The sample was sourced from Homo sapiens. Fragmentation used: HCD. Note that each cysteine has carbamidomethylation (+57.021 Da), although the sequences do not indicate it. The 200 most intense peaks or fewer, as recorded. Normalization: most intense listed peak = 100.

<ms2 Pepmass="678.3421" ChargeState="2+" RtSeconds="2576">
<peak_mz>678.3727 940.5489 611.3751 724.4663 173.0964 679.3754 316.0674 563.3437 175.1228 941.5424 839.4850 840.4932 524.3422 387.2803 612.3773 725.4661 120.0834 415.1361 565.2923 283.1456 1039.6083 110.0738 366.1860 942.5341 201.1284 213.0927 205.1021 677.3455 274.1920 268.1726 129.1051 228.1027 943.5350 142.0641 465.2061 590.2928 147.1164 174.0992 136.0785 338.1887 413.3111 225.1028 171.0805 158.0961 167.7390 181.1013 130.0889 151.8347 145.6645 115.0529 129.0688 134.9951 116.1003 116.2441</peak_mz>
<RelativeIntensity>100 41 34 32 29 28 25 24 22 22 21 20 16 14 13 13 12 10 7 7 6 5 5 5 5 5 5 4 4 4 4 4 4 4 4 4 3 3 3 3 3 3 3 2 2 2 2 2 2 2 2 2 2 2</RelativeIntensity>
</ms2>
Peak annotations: 274.1920 y2 +VR | 839.4850 y7 | 1039.6083 y9 +VT | 110.0738 imm(H) | 840.4932 y7 13C
Top candidate: [Acetyl]-NCVTDISHLVR
Chance of being right: 90%
Chemical formula: C56H94N18O19S
Precursor error: +2.4 ppm
Matched intensity: 9%
Precursor neutral mass: 1354.670 Da
Residues whose order the peaks leave open: N1-C2, V3-T4, D5-L9, V10-R11